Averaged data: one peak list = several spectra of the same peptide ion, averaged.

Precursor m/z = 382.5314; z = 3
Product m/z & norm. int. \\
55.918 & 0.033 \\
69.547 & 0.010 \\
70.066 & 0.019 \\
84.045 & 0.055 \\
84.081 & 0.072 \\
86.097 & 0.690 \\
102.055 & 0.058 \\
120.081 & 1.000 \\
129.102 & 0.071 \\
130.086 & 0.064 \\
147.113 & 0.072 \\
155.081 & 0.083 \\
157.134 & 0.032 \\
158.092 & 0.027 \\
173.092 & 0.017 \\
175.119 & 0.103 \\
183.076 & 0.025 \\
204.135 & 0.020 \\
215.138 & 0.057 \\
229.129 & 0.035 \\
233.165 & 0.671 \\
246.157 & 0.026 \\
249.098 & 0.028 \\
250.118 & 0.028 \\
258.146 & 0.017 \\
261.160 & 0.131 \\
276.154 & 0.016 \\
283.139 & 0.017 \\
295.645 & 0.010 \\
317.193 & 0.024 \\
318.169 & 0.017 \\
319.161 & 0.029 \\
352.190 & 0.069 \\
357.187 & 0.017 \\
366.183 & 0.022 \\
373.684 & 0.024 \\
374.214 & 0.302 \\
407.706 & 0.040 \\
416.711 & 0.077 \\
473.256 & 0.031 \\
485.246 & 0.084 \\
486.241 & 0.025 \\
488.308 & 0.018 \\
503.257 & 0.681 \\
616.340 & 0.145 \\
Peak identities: y1 +R = 175.119, y2 +A = 246.157, y6 = 616.340, y7 2+ +S = 352.190, y8 2+ +E = 416.711, y9 2+ +L = 473.256, y1-NH3 = 158.092, y2-NH3 = 229.129, y8-H2O 2+ = 407.706, b2-H2O = 183.076, a2 = 173.092, immonium E-H2O = 84.045, immonium L/I = 86.097, immonium E = 102.055
Best hit: AELESAALN(+0.98)AR
ID confidence: fairly confident
Alternative assignments: EALELRDGDK - doubtful
Intensity explained: 27%; Bonds covered: 6 of 10

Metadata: Sample species: Escherichia coli. MS2 fragmentation method: HCD.